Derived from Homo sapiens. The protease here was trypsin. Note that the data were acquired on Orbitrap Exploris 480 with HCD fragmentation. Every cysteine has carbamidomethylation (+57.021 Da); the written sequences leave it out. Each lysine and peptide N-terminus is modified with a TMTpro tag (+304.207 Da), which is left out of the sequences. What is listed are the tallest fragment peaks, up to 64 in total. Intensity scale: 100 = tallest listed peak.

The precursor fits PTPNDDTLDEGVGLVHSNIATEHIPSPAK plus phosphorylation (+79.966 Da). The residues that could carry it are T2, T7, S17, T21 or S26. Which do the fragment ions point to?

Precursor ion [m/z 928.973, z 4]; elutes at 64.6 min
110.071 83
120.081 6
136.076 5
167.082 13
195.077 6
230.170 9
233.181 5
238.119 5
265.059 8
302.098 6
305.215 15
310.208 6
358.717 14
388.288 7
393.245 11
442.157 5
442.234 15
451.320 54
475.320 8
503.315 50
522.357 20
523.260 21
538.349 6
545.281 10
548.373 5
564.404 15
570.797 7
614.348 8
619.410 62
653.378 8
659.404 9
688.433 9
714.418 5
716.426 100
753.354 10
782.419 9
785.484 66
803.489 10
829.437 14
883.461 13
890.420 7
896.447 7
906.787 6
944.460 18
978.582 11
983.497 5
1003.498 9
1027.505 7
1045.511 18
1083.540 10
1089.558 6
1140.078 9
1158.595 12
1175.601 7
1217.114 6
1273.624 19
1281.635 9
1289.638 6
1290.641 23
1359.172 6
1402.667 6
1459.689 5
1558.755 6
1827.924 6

What is seen for y5++ at 442.234, y5 at 883.461 and b22++ at 1290.641 fits S26 and does not fit T21. S26, not S17, is consistent with y5++ at 442.234, y5 at 883.461 and b22++ at 1290.641. Agreement with b7 at 1045.511, b9 at 1273.624 and b22++ at 1290.641 is found for S26 but not for T7. S26 is the site: PTPNDDTLDEGVGLVHSNIATEHIPS(ph)PAK.

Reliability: 0.99
Peak annotations:
| m/z | ion |
|---|---|
| 110.071 | H immonium |
| 265.059 | int. PS(ph) |
| 302.098 | int. DEG |
| 305.215 | tag ion |
| 310.208 | y3++ |
| 393.245 | y5-H3PO4++ |
| 442.157 | int. PNDD |
| 442.234 | y5++ |
| 451.320 | y1 |
| 475.320 | a2 |
| 503.315 | b2 |
| 522.357 | y2 |
| 619.410 | y3 |
| 688.433 | y4-H3PO4 |
| 785.484 | y5-H3PO4 |
| 829.437 | b5 |
| 883.461 | y5 |
| 944.460 | b6 |
| 1027.505 | b7-H2O |
| 1045.511 | b7 |
| 1083.540 | b18++ |
| 1140.078 | b19++ |
| 1158.595 | b8 |
| 1175.601 | b20++ |
| 1217.114 | b21-H2O++ |
| 1273.624 | b9 |
| 1281.635 | b22-H2O++ |
| 1290.641 | b22++ |
| 1359.172 | b23++ |
| 1402.667 | b10 |
| 1459.689 | b11 |
| 1558.755 | b12 |
| 1827.924 | b15 |